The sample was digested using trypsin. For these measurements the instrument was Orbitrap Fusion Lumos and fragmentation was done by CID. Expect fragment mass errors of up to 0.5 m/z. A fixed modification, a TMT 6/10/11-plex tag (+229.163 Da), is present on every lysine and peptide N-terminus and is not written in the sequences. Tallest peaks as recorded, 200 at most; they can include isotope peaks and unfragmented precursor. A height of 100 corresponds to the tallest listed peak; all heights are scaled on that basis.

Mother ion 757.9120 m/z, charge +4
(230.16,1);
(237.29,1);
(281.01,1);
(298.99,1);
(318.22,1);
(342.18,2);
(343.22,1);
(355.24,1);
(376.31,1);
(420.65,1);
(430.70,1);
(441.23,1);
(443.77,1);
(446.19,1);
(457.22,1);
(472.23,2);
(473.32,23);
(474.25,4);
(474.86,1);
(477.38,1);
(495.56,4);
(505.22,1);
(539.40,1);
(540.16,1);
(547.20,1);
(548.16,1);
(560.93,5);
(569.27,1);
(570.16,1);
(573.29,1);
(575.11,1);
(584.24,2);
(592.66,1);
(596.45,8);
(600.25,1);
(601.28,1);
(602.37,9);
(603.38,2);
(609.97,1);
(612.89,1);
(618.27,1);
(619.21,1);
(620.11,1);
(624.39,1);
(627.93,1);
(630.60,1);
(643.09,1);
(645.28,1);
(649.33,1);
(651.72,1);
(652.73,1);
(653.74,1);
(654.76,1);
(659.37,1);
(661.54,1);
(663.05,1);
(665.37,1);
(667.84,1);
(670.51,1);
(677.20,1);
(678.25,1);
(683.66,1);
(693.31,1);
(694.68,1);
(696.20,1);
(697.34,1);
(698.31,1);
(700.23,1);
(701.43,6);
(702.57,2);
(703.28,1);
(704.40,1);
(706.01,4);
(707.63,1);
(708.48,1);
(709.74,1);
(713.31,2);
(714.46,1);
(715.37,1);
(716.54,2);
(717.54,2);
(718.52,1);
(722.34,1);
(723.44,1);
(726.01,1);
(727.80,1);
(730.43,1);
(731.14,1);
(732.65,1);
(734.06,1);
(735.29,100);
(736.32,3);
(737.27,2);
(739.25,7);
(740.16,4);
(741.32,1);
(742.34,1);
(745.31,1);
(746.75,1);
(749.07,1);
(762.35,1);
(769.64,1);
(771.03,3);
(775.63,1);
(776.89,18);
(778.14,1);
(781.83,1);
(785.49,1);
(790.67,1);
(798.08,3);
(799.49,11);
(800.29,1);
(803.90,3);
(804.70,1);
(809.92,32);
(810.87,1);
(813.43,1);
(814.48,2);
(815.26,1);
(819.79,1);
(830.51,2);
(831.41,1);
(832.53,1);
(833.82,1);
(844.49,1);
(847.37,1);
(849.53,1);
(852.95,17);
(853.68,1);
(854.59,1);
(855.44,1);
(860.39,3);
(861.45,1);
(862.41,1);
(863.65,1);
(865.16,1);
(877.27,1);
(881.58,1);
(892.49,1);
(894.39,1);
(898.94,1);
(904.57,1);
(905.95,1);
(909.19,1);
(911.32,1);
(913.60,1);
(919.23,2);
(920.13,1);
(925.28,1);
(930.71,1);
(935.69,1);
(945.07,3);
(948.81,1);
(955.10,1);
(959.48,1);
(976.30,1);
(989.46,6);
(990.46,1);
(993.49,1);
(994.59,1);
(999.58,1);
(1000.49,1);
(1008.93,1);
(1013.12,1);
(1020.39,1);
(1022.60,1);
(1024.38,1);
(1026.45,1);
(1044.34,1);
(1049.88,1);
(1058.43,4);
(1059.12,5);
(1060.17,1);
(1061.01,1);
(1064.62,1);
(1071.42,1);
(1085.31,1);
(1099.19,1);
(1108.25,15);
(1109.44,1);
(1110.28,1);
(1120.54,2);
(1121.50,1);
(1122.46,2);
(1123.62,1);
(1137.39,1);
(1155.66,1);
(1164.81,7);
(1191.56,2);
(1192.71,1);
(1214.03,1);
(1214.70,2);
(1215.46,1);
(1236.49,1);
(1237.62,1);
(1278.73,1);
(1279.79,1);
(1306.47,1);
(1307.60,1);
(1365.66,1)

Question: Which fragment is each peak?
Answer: y2 at 473.32, y2 isotope at 474.25, b7++ at 560.93, b8++ at 596.45, y3 at 602.37, y3 isotope at 603.38, y4 at 701.43, y4 isotope at 702.57, y11++ at 798.08, b11++ at 799.49, b18+++ at 809.92, y5 at 814.48, y12-H2O++ at 852.95, b5 at 860.39, b5 isotope at 861.45, b13++ at 945.07, b6 at 989.46, b6 isotope at 990.46, b15++ at 1058.43, b16++ at 1108.25, b17++ at 1164.81

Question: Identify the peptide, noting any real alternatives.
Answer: LEQLFEMADQYQYQVVLVEPK
Estimated probability: 99%
Runners-up: nothing close

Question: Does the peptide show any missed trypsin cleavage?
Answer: No, none.

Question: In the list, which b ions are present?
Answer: b5, b6, b7, b8, b11, b13, b15, b16, b17 and b18.

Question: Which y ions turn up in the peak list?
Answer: y2, y3, y4, y5 and y11.